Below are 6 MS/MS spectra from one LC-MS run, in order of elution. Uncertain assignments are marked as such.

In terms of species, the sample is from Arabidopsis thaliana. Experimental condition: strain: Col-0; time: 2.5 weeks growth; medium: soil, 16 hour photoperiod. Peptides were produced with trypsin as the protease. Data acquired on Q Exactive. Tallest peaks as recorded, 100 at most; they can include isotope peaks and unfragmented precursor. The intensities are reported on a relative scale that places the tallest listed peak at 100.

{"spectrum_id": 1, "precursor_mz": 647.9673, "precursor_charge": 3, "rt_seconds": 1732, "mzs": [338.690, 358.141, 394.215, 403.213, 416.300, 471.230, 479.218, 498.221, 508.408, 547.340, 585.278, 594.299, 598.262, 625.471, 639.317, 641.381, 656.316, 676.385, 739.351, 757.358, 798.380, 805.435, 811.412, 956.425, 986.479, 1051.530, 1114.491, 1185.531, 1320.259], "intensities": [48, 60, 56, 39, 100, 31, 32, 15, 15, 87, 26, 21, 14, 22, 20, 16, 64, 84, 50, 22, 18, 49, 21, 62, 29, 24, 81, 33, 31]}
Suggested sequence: GHYLNATAGTC(triox)EEMIKR (tentative, 45%); or GHYLNATAGTC(triox)EEMLKR (tentative, 45%)
Mass alone cannot separate the I and L versions.
Peak identities (top candidate):
m/z 416.300: y3+
m/z 547.340: y4+
m/z 676.385: y5+
m/z 338.690: y5++
m/z 805.435: y6+
m/z 403.213: y6++
m/z 956.425: y7+
m/z 1114.491: y9+
m/z 1185.531: y10+
m/z 471.230: b4+
m/z 585.278: b5+
m/z 656.316: b6+
m/z 757.358: b7+
m/z 986.479: b10+
m/z 394.215: y6-H2O++
m/z 739.351: b7-H2O+

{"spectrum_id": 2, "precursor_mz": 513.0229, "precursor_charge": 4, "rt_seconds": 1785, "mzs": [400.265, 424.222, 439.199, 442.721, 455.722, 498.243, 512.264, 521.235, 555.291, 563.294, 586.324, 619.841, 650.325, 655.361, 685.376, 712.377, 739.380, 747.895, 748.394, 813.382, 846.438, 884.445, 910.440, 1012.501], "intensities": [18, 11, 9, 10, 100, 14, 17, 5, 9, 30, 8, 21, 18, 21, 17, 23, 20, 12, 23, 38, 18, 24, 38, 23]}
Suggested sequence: VNNAGVANALIQHEW(diox)RPK (speculative, 35%)
Peak identities:
m/z 400.265: y3+
m/z 884.445: y6+
m/z 442.721: y6++
m/z 1012.501: y7+
m/z 563.294: y8++
m/z 619.841: y9++
m/z 655.361: y10++
m/z 712.377: y11++
m/z 747.895: y12++
m/z 555.291: b6+
m/z 498.243: y7-NH3++
m/z 739.380: y12-NH3++
m/z 439.199: b5-NH3+

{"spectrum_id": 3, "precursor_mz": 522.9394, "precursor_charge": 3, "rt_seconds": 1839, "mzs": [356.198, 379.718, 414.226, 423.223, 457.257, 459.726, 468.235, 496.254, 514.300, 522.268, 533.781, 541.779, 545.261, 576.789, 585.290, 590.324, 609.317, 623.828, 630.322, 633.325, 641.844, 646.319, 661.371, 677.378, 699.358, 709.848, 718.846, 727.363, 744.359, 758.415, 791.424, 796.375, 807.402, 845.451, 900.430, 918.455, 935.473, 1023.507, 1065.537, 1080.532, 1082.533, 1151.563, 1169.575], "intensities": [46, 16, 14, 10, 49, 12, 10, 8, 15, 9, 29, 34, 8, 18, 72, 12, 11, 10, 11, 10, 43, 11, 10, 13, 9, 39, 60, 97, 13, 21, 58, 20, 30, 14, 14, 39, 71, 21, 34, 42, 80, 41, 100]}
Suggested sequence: unidentified

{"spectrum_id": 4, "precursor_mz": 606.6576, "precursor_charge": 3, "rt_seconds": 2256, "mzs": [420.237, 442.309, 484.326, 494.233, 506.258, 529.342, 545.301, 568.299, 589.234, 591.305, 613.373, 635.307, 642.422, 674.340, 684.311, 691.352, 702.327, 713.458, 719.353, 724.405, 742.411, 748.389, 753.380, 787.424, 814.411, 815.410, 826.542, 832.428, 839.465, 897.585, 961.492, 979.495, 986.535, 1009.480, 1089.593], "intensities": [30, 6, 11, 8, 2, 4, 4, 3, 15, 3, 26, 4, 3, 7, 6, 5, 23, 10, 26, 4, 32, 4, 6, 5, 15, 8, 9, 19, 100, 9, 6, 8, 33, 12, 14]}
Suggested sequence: QPHENLIFPEEVLPR (good, 90%)
Peak identities:
m/z 484.326: y4+
m/z 613.373: y5+
m/z 742.411: y6+
m/z 839.465: y7+
m/z 420.237: y7++
m/z 986.535: y8+
m/z 719.353: b6+
m/z 832.428: b7+
m/z 979.495: b8+
m/z 724.405: y6-H2O+
m/z 589.234: b5-NH3+
m/z 702.327: b6-NH3+
m/z 961.492: b8-H2O+
m/z 691.352: a6+
m/z 568.299: internal PEEVL

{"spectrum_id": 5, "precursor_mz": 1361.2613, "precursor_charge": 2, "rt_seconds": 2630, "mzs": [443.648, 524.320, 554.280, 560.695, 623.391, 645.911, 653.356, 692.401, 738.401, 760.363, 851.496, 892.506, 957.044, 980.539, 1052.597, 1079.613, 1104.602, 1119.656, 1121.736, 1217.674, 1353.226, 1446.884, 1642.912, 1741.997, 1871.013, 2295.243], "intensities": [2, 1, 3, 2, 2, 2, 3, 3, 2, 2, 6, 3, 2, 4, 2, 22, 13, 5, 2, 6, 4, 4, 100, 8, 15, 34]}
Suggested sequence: LANKPVDIEVPQTVLPDTVFEAVVK (good, 90%)
Peak identities:
m/z 692.401: y6+
m/z 892.506: y8+
m/z 1104.602: y10+
m/z 1217.674: y11+
m/z 1642.912: y15+
m/z 1741.997: y16+
m/z 1871.013: y17+
m/z 2295.243: y21+
m/z 524.320: b5+
m/z 623.391: b6+
m/z 738.401: b7+
m/z 851.496: b8+
m/z 980.539: b9+
m/z 1079.613: b10+
m/z 554.280: internal PVDIE

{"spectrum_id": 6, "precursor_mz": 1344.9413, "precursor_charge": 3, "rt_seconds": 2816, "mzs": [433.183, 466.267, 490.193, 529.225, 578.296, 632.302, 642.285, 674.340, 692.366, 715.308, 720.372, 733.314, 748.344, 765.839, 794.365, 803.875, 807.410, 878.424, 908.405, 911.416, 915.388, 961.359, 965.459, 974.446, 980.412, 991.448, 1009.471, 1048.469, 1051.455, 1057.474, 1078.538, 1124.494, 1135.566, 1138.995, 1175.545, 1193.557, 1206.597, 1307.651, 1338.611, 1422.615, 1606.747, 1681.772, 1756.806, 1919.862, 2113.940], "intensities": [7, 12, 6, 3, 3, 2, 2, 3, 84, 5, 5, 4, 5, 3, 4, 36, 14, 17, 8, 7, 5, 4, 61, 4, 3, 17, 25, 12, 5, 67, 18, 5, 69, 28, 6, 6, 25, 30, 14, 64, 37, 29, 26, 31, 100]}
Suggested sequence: YLGPFSENTPSYLTGEYPGDYGW(ox)DTAGLSADPETFAK (speculative, 35%)
Peak identities:
m/z 466.267: y4+
m/z 692.366: y6+
m/z 878.424: y8+
m/z 965.459: y9+
m/z 1078.538: y10+
m/z 1135.566: y11+
m/z 1206.597: y12+
m/z 1307.651: y13+
m/z 1681.772: y16+
m/z 2113.940: y20+
m/z 1057.474: y20++
m/z 1138.995: y21++
m/z 578.296: b5+
m/z 794.365: b7+
m/z 908.405: b8+
m/z 1009.471: b9+
m/z 1193.557: b11+
m/z 1756.806: b16+
m/z 1919.862: b17+
m/z 674.340: y6-H2O+
m/z 1606.747: y15-H2O+
m/z 803.875: y15-H2O++
m/z 1048.469: y20-H2O++
m/z 991.448: b9-H2O+
m/z 1175.545: b11-H2O+
m/z 1338.611: b12-H2O+
m/z 490.193: internal W(ox)DTA